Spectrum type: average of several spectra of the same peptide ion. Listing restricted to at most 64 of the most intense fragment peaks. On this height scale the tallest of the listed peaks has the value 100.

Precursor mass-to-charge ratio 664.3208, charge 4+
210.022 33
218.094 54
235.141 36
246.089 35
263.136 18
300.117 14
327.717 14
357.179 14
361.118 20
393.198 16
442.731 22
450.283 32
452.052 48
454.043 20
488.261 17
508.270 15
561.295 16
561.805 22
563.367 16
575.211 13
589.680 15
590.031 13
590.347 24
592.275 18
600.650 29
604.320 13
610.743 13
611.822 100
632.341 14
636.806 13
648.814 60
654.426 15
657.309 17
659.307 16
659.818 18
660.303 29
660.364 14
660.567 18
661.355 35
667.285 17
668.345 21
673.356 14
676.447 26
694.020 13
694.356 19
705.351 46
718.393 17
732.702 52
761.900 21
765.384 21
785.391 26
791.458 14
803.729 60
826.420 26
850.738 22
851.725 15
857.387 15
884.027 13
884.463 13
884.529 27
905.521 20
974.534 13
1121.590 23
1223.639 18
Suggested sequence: NMDVDGEKDSELVTSENDLLFKR, probability 99%
Mods: none
Formula: C111H180N30O43S
Theoretical neutral mass: 2653.2541 Da
Explained intensity: 39%
Residues whose order the peaks leave open: N1-M2, V4-D5, G6-E11, S15-E16, F21-R23
Peak labels: 218.094 = a2+, 246.089 = b2+, 361.118 = b3+, 450.283 = y3+, 561.295 = y9++, 561.805 = y9++ isotope, 563.367 = y4+, 575.211 = b5+, 610.743 = b11++, 611.822 = y10++, 659.818 = precursor-H2O++++, 661.355 = y11++, 667.285 = b12++, 676.447 = y5+, 694.020 = y18+++, 694.356 = y18+++ isotope, 765.384 = y20+++, 791.458 = y6+, 803.729 = y21+++, 905.521 = y7+, 1121.590 = y9+

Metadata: The biological material was derived from Zea mays. Fragmentation | CID.